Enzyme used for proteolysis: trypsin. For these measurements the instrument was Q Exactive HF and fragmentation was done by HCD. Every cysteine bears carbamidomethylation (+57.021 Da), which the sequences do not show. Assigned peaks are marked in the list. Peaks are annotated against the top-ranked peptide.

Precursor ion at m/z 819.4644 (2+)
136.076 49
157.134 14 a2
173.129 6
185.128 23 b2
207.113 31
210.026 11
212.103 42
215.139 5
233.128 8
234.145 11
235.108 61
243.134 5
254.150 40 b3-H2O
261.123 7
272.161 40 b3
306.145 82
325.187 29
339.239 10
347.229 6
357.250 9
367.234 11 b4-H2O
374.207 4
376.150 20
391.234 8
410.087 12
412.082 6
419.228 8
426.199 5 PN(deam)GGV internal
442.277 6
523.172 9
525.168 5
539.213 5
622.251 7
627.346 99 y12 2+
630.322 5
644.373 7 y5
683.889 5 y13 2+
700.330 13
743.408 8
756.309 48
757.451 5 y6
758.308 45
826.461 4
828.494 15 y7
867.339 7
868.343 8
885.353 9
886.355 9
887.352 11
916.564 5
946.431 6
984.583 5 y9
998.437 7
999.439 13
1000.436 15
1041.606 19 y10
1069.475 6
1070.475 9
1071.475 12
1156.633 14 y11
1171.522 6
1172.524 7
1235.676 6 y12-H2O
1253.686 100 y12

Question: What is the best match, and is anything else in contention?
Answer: IASLPN(deam)GGVALLENLR
Confidence in the match: confident

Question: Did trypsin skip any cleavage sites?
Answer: There are none.

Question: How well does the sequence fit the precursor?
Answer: Error in ppm: -0.4 (calculated m/z 819.4647).

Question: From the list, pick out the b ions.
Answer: b2 and b3.

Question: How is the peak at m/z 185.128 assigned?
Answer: m/z: 185.128 | Ion: b2 | Description: the first 2 residues (IA), charge 1+